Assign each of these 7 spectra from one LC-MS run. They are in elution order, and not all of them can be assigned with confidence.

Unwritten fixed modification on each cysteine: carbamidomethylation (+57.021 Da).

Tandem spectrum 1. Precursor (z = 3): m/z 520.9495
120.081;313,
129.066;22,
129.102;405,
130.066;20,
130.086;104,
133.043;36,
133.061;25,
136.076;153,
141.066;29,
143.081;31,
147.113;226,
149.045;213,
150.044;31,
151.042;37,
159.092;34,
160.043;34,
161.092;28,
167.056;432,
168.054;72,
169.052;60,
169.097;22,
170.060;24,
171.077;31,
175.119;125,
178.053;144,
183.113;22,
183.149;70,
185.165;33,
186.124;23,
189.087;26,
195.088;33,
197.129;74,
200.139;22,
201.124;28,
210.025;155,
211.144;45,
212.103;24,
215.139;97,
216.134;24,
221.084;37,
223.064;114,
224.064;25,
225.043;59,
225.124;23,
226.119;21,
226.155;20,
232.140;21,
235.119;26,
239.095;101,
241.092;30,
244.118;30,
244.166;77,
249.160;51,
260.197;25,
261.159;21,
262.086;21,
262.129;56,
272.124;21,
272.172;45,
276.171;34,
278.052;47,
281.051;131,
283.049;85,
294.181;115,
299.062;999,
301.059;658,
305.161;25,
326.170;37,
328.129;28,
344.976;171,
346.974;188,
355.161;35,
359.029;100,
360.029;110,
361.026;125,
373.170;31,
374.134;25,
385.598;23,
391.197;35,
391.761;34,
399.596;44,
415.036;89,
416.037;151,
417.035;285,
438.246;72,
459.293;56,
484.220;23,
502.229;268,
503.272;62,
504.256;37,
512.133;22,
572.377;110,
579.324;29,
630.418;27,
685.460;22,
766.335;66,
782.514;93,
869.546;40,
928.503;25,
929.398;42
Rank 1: ELTSTCSPIISKPK
ID confidence: 90%
What each peak is: 129.102 y1-H2O, 130.086 y1-NH3, 133.043 immonium C(cam), 147.113 y1, 215.139 a2, 225.124 b2-H2O, 226.155 y2-H2O, 244.166 y2, 326.170 b3-H2O, 391.761 y7++, 459.293 y4, 572.377 y5, 685.460 y6, 782.514 y7, 869.546 y8

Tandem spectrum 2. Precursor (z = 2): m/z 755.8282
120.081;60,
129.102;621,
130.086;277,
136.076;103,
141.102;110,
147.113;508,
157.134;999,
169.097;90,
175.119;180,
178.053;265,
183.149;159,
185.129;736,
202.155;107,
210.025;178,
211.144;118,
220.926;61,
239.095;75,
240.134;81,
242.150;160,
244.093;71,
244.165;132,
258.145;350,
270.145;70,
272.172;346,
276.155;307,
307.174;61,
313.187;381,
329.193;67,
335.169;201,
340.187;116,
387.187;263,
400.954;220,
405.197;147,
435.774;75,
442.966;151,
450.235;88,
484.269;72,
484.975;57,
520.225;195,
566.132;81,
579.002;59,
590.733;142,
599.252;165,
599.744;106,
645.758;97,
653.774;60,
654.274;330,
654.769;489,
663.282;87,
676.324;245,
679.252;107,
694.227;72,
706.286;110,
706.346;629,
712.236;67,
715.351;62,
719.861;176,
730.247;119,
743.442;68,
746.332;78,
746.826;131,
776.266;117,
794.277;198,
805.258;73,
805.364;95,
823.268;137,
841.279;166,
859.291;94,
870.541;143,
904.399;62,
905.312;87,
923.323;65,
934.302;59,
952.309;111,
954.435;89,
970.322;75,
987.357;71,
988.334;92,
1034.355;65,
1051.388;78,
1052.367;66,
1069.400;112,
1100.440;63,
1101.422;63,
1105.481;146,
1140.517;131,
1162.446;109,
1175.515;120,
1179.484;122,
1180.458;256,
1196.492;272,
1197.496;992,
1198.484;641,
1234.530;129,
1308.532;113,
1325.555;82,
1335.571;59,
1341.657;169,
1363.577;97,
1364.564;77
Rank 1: ALQPLEEGEDEEK with an aluminium ion in place of three protons (+23.958 Da) (unlocalised)
ID confidence: 90%
What each peak is: 129.102 y1-H2O, 130.086 y1-NH3, 147.113 y1, 157.134 a2, 185.129 b2, 258.145 y2-H2O, 276.155 y2, 313.187 b3, 387.187 y3-H2O, 405.197 y3, 520.225 y4, 590.733 y10-H2O++, 599.744 y10++, 654.769 y11-H2O++, 676.324 b6, 679.252 PLE[Cation:Al]EGE internal, 706.286 y6, 746.826 prec-H2O++, 805.364 b7, 970.322 y8-H2O, 988.334 y8, 1101.422 y9, 1180.458 y10-H2O

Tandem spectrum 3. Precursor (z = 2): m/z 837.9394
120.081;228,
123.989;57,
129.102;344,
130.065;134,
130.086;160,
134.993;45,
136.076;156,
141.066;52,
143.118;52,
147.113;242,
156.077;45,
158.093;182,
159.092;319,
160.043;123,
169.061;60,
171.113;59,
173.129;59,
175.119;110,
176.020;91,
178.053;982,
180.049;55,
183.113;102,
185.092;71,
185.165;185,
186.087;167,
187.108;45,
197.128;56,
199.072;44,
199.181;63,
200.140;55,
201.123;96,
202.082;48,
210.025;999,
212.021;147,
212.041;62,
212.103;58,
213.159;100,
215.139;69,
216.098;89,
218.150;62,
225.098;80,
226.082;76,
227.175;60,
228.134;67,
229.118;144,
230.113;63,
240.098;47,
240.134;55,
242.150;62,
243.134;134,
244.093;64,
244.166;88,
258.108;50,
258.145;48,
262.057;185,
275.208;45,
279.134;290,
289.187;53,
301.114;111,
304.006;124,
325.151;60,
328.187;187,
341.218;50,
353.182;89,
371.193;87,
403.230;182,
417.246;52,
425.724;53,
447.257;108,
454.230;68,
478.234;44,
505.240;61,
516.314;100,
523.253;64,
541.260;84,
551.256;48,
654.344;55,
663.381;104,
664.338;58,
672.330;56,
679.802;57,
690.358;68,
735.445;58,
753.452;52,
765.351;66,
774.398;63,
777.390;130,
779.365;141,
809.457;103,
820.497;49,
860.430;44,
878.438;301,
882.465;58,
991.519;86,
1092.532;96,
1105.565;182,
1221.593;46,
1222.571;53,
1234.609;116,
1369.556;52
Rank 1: IEVLEGNEQFINAAK
ID confidence: 90%
What each peak is: 120.081 immonium F, 129.102 y1-H2O, 130.086 y1-NH3, 147.113 y1, 200.140 y2-H2O, 201.123 y2-NH3, 215.139 a2, 218.150 y2, 243.134 b2, 289.187 y3, 403.230 y4, 516.314 y5, 663.381 y6

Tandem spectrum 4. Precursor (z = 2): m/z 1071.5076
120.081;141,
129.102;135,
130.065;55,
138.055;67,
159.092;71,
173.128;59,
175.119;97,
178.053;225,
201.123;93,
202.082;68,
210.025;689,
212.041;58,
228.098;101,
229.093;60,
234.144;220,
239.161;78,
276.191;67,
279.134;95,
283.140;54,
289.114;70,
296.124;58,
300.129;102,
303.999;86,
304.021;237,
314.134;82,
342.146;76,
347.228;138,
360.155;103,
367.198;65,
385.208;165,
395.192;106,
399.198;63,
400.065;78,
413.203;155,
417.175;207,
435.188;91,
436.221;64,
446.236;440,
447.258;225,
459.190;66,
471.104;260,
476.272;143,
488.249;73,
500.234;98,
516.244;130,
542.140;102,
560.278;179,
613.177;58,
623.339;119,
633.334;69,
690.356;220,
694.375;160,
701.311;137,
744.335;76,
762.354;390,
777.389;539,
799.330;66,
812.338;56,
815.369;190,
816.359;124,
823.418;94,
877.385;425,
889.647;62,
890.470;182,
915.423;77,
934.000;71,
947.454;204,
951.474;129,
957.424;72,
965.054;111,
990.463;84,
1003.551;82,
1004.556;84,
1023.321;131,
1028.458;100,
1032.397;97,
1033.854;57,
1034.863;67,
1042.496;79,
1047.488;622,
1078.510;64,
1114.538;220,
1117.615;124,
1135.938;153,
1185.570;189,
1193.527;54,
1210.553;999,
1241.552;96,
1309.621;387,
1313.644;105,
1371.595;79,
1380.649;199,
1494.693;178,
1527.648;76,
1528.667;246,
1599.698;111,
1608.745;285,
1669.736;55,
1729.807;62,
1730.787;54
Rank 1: ETFGVNNAVYGIDAMNPSSR
ID confidence: 90%
What each peak is: 120.081 immonium F, 175.119 y1, 300.129 NNA internal, 360.155 b3-H2O, 399.198 VNNA internal, 417.175 b4-H2O, 435.188 b4, 446.236 y4, 516.244 b5-H2O, 560.278 y5, 744.335 b7-H2O, 815.369 b8-H2O, 816.359 b8-NH3, 877.385 y8, 915.423 b9-NH3, 947.454 y18-H2O++, 990.463 y9, 1047.488 y10, 1193.527 y11-NH3, 1210.553 y11, 1309.621 y12, 1380.649 b13, 1494.693 y14, 1608.745 y15

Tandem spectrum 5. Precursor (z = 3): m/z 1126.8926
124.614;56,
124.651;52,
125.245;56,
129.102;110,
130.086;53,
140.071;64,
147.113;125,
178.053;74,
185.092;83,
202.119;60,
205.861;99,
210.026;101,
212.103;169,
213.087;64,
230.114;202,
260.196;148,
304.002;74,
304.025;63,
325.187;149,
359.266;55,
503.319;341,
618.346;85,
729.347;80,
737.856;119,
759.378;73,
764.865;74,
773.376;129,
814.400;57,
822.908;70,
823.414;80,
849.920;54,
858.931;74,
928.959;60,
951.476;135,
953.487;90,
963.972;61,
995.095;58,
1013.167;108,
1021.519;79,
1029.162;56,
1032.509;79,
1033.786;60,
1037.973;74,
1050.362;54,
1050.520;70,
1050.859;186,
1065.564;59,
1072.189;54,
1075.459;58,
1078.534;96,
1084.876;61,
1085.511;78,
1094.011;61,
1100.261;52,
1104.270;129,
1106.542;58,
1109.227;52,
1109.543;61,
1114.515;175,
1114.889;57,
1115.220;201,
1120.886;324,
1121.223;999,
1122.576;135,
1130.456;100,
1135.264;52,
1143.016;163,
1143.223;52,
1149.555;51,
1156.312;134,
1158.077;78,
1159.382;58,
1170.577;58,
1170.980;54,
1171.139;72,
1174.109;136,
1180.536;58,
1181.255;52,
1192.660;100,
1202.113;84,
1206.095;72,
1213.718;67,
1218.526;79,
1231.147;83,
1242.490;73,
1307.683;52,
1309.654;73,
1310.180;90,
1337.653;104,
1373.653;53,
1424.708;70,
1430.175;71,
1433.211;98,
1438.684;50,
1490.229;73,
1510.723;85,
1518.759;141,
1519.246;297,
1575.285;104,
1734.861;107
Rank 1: unidentified

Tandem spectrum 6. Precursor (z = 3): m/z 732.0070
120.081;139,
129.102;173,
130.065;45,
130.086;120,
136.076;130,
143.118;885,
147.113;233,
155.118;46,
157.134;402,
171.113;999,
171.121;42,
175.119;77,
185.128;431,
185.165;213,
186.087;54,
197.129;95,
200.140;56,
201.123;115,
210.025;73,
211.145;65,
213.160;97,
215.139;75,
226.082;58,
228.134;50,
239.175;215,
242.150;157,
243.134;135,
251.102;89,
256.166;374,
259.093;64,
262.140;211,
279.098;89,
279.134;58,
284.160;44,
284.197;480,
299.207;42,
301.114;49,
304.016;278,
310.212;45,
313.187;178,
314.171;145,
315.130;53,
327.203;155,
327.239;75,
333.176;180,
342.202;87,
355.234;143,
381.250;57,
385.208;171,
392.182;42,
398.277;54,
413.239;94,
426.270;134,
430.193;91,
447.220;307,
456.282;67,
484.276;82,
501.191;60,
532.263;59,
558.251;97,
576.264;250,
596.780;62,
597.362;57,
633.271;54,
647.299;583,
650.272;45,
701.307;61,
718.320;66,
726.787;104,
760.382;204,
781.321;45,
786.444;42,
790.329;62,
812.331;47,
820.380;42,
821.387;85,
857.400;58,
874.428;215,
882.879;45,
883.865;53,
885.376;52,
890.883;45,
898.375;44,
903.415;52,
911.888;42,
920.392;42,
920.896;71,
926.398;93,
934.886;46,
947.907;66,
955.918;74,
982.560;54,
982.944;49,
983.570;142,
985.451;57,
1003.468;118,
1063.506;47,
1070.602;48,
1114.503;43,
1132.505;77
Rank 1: VAIAALEVLEEENLAENADK with an iron(III) ion in place of three protons (+52.911 Da) (unlocalised)
ID confidence: 90%
What each peak is: 129.102 y1-H2O, 130.086 y1-NH3, 143.118 a2, 147.113 y1, 157.134 AI-CO internal, 171.113 b2, 185.128 AI internal, 185.165 VL-CO internal, 186.087 NA internal, 200.140 NL-CO internal, 213.160 VL internal, 215.139 LE-CO internal, 228.134 NL internal, 243.134 LE internal, 256.166 AIA internal, 259.093 EE internal, 262.140 y2, 284.197 b3, 301.114 NAD internal, 314.171 LAE internal, 315.130 AEN internal, 327.203 AIAA internal, 327.239 a4, 333.176 y3, 342.202 VLE internal, 355.234 b4, 398.277 a5, 426.270 b5, 430.193 y4-NH3, 447.220 y4, 558.251 y5-H2O, 576.264 y5, 647.299 y6, 760.382 y7, 820.380 b8, 857.400 y8-NH3, 874.428 y8, 911.888 y16-NH3++, 920.392 y16++, 920.896 y16++ 13C, 955.918 y17++, 985.451 y9-H2O, 1003.468 y9, 1114.503 y10-H2O, 1132.505 y10

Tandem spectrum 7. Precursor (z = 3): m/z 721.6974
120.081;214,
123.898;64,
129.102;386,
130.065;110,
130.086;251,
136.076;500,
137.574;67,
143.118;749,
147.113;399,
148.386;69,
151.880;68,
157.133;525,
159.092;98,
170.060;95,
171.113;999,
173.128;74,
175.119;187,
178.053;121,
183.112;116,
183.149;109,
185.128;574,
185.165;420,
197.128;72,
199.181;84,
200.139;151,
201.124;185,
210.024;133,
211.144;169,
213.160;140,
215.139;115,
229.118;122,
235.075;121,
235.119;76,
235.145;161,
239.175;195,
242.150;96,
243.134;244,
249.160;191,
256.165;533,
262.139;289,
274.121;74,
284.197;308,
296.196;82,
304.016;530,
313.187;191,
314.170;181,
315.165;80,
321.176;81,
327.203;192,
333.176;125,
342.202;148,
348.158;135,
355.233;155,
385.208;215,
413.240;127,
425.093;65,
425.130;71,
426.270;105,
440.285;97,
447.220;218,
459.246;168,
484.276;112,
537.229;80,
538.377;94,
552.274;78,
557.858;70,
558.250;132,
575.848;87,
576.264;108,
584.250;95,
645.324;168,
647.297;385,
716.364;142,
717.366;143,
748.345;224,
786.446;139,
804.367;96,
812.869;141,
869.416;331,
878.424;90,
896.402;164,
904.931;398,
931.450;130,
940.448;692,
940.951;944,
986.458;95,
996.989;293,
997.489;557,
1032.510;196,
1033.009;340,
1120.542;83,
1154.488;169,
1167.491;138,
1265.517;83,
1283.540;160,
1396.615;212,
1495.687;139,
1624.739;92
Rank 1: VAIAALEVLEEENLAENADK, carrying a sodium ion in place of a proton (+21.982 Da) at an undetermined site
ID confidence: 90%
What each peak is: 129.102 y1-H2O, 130.086 y1-NH3, 143.118 a2, 147.113 y1, 171.113 b2, 256.165 AIA internal, 262.139 y2, 284.197 b3, 314.170 ALE internal, 315.165 y3-H2O, 327.203 AIAA internal, 333.176 y3, 342.202 LEV internal, 355.233 b4, 385.208 AALE internal, 413.240 ALEV internal, 426.270 b5, 447.220 y4, 558.250 y5-H2O, 576.264 y5, 647.297 y6, 748.345 y13++, 812.869 y14++, 869.416 y15++, 904.931 y16++, 931.450 y17-H2O++, 940.448 y17++, 940.951 y17++ 13C, 996.989 y18++, 997.489 y18++ 13C, 1032.510 y19++, 1033.009 y19++ 13C, 1154.488 y10, 1265.517 y11-H2O, 1283.540 y11, 1396.615 y12, 1495.687 y13, 1624.739 y14

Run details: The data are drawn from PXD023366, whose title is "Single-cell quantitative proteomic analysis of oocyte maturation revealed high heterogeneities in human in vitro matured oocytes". Species: Homo sapiens. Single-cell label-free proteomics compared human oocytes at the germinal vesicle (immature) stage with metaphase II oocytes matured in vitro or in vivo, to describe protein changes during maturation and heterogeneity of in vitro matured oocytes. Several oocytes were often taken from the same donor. The proteins had been digested by trypsin. Spectra were recorded on Q Exactive HF using HCD fragmentation.